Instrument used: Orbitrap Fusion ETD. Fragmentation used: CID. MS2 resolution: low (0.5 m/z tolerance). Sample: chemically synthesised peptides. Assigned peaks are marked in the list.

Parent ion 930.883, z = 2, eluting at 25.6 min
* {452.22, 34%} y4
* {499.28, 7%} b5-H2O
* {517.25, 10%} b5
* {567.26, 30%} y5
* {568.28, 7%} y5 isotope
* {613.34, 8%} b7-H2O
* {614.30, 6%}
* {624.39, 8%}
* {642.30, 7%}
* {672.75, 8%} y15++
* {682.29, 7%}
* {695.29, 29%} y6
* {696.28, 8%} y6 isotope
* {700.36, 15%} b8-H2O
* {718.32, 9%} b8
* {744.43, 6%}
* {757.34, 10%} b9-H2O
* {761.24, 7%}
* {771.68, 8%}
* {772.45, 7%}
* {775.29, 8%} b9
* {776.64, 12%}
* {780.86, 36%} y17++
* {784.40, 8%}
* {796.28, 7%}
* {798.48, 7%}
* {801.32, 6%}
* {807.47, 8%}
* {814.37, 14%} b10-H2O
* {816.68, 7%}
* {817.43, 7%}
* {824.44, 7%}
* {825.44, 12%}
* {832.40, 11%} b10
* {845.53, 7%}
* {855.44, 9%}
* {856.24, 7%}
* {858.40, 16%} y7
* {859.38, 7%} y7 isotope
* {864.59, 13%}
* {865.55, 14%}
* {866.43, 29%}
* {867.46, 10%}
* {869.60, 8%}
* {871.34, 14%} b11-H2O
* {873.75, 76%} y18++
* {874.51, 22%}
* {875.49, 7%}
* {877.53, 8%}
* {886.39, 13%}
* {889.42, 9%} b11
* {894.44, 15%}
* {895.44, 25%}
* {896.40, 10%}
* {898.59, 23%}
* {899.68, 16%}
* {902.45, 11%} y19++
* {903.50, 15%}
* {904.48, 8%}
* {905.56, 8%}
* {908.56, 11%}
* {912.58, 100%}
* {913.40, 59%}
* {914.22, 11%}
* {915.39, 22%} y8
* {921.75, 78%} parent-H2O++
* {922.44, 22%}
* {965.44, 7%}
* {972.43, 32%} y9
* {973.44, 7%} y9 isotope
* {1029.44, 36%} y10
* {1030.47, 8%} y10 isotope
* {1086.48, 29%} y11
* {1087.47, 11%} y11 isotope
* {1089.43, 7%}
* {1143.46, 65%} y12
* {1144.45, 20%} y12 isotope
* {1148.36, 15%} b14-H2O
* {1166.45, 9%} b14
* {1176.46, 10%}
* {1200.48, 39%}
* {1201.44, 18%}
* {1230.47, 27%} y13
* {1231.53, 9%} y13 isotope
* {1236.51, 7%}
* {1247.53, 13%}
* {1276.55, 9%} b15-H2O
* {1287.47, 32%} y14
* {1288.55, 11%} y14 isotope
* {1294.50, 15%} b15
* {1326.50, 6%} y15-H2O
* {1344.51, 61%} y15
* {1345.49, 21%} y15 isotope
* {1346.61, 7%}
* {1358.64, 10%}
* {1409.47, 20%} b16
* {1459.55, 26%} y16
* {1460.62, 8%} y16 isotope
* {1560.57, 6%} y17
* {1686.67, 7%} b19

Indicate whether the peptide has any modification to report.
None to report.

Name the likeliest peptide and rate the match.
GGWTDGGSGGGGGYQDGGYR
Assignment confidence: 99%
Alternative assignments: none

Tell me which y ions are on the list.
y4, y5, y6, y7, y8, y9, y10, y11, y12, y13, y14, y15, y16, y17, y18 and y19.

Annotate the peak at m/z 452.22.
m/z 452.22 is assigned as y4, that is, the last 4 residues (GGYR), charge 1+.